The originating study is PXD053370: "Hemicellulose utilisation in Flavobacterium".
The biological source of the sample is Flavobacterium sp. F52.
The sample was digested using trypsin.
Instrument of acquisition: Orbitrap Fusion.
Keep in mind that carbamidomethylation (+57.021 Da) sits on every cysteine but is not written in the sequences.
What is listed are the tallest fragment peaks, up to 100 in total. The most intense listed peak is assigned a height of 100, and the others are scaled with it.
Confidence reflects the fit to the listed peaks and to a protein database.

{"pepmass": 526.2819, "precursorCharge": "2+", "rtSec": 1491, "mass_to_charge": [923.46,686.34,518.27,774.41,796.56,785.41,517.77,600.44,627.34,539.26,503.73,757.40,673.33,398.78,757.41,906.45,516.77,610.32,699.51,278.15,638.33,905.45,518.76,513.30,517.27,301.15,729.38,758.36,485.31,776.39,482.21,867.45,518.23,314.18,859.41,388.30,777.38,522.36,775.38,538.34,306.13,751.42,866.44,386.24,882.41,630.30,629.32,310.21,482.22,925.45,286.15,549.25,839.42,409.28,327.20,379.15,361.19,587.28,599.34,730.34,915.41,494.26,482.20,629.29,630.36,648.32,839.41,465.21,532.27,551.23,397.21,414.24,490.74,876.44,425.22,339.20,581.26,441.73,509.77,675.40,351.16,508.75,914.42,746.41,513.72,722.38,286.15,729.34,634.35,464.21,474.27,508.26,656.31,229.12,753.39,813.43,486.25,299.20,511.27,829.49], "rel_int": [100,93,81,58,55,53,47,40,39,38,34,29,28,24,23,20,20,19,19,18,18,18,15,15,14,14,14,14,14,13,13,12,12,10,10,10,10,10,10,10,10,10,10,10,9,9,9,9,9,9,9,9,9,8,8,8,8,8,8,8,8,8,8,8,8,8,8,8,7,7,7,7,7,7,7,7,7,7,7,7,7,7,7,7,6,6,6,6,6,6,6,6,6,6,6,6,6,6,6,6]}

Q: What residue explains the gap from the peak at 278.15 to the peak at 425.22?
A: The gap equals 147.07 and corresponds to phenylalanine (F), which has a residue mass of 147.07.

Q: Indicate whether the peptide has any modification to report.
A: No modification to report.

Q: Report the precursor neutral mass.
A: Multiplying (m/z − 1.00728) by 2 gives a neutral mass of 1050.549 Da.

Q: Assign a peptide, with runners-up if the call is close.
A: {"KGDLVNFMK": "99%"}

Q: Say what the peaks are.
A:
| m/z | ion |
|---|---|
| 278.15 | y2 |
| 425.22 | y3 |
| 539.26 | y4 |
| 638.33 | y5 |
| 751.42 | y6 |
| 866.44 | y7 |
| 923.46 | y8 |
| 301.15 | b3 |
| 414.24 | b4 |
| 513.30 | b5 |
| 627.34 | b6 |
| 314.18 | b6++ |
| 774.41 | b7 |
| 905.45 | b8 |
| 906.45 | y8-NH3 |
| 397.21 | b4-NH3 |
| 610.32 | b6-NH3 |
| 757.40 | b7-NH3 |
| 386.24 | a4 |
| 485.31 | a5 |
| 746.41 | a7 |
| 517.27 | parent-H2O++ |
| 517.77 | parent-NH3++ |
| 361.19 | int. VNF |
| 474.27 | int. LVNF |

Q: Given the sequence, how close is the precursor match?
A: Calc. m/z 526.2839, error -3.8 ppm.

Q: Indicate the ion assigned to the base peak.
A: Identity of m/z 923.46: y8 - the last 8 residues (GDLVNFMK), charge 1+.

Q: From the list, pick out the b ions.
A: b3, b4, b5, b6, b7 and b8.